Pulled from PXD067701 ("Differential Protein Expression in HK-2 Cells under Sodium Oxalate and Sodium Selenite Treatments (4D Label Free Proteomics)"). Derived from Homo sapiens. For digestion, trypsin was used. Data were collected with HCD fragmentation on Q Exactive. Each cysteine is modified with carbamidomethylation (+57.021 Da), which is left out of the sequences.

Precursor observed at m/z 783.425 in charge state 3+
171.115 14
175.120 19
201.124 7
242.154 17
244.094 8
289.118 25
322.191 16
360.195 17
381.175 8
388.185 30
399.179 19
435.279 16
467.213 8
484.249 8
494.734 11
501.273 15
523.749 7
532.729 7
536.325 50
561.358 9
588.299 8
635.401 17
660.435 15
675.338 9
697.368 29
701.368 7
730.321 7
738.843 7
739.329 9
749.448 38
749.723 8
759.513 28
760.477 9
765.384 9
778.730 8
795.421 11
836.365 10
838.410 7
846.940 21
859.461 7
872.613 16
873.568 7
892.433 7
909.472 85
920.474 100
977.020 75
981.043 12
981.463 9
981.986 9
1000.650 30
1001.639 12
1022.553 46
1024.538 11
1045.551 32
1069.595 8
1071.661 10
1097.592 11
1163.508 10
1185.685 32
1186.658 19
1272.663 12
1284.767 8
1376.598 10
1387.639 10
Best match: EDDKPHNPMVNAGAIVVTSLIK (confidence 0.90)
Mods: none | Intensity explained: 14% | Bond coverage: 10 of 21 | Protein match: Glutaminase kidney isoform, mitochondrial (GLS, O94925) | Position in protein: 325-346 | Specificity: one end was not made by the enzyme
Peak identities:
ion	m/z
b8++	467.21
b9++	532.73
y5	561.36
y6	660.44
b14-NH3++	730.32
b14++	738.84
y7	759.51
b7	836.37
y10	1000.65
y11	1071.66
b10	1163.51
y13	1284.77
b13-H2O	1387.64